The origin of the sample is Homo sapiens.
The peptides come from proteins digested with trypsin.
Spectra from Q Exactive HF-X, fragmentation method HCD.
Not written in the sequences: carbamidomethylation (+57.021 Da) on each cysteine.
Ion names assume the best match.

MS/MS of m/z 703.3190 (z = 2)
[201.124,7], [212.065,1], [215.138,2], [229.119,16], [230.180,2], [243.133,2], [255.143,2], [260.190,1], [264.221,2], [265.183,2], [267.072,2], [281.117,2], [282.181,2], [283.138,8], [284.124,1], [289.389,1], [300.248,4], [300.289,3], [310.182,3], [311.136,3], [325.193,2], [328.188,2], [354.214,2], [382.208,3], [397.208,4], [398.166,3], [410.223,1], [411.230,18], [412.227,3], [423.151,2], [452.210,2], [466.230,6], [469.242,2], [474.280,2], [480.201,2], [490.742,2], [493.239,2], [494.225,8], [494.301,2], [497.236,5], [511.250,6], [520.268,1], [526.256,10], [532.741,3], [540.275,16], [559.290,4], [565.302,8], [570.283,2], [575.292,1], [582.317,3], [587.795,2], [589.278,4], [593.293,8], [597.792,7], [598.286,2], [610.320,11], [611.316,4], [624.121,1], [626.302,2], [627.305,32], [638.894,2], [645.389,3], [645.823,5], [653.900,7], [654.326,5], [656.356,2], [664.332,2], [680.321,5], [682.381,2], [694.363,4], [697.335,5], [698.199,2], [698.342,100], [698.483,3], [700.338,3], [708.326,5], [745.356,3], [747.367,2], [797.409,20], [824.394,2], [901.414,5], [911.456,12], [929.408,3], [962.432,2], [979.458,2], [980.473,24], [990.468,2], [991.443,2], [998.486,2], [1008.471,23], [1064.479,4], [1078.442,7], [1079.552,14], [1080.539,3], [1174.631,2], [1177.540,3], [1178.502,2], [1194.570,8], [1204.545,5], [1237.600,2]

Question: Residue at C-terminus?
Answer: R (arginine).

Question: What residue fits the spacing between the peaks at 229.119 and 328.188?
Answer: The gap is 99.069, which matches valine (V), residue mass 99.068.

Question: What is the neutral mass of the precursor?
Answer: Multiplying (m/z − 1.00728) by 2 gives a neutral mass of 1404.623 Da.

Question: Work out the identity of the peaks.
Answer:
- y_2 +ER[+6.0201], 310.182
- y_3 +T, 411.230
- y_4 +D, 526.256
- y_5 +T, 627.305
- y_6 +A, 698.342
- y_7 +V, 797.409
- y_8 +N, 911.456
- y_9 +S[+79.9663], 1078.442
- b_2 +LD, 229.119
- b_3 +V, 328.188
- y_9-H3PO4, 980.473
- y_9-H3PO4++, 490.742
- y_10-H3PO4, 1079.552
- y_10-H3PO4++, 540.275
- y_11-H3PO4, 1194.570
- y_11-H3PO4++, 597.792
- b_4-H3PO4, 397.208
- b_5-H3PO4, 511.250
- b_6-H3PO4, 610.320
- b_10-H3PO4, 998.486
- a_2, 201.124
- precursor-H3PO4++, 654.326

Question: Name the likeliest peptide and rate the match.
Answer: LDVS[+79.9663]NVATDTER[+6.0201] 99%

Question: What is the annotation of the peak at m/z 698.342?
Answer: What appears at m/z 698.342 is y_6, namely the last 6 residues (ATDTER), charge 1+.

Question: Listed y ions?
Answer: y2, y3, y4, y5, y6, y7, y8 and y9.

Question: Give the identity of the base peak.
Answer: You are looking at y_6 at m/z 698.342, which corresponds to the last 6 residues (ATDTER), charge 1+.